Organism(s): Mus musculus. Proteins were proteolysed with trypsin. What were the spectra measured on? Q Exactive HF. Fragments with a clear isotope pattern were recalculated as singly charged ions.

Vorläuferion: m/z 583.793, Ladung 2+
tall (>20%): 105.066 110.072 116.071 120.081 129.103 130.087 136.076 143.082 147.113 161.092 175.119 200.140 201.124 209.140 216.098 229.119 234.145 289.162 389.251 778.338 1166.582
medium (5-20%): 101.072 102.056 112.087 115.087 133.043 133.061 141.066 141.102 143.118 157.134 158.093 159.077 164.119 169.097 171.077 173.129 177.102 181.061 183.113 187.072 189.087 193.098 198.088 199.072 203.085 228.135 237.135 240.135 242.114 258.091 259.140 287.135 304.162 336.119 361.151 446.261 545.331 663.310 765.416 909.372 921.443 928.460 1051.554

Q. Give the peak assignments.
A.
175.119  y1
389.251  y3
1051.554  y8
229.119  b2
663.310  b5
778.338  b6
158.093  y1-NH3
259.140  y2-NH3
921.443  y7-NH3
201.124  a2
1166.582  p
112.087  imm R-NH3
136.076  imm Y

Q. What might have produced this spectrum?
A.
1. DIYRDDITR 99%

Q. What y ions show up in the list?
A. y1, y3 and y8.

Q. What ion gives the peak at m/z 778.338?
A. The annotation at m/z 778.338 is b6, which stands for the first 6 residues (DIYRDD), charge 1+.